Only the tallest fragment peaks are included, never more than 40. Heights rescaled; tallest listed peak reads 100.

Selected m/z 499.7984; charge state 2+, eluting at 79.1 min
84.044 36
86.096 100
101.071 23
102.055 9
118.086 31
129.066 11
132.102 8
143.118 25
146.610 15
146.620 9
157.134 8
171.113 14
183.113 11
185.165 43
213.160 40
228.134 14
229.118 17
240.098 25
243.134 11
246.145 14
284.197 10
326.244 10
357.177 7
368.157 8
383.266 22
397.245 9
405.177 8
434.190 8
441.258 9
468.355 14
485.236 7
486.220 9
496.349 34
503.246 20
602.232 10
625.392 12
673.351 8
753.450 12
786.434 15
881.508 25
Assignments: y1 = 118.086 | y2 = 246.145 | y4 = 503.246 | y6 = 673.351 | y7 = 786.434 | b2 = 213.160 | b3 = 326.244 | b4 = 383.266 | b5 = 496.349 | b6 = 625.392 | b7 = 753.450 | b8 = 881.508 | y2-H2O = 228.134 | y2-NH3 = 229.118 | y3-NH3 = 357.177 | y4-H2O = 485.236 | y4-NH3 = 486.220 | a2 = 185.165 | a5 = 468.355 | internal LG-CO = 143.118 | internal LG = 171.113 | internal IE = 243.134 | internal LLG = 284.197 | imm E-H2O = 84.044 | imm L/I = 86.096 | imm Q = 101.071 | imm E = 102.055
Top candidate: VLLGIEQQV
Match probability: 99%
Modifications: none
Elemental formula: C45H79N11O14
Error: +1.5 ppm
Matched intensity: 81%
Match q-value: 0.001
Source protein: COP9 signalosome complex subunit 7b (COPS7B, Q9H9Q2)
Location: 184-192
Protein's organism: Homo sapiens

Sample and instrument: Organism: Homo sapiens. Protease digestion: not performed. Fragmentation by HCD; spectra measured on Orbitrap Fusion.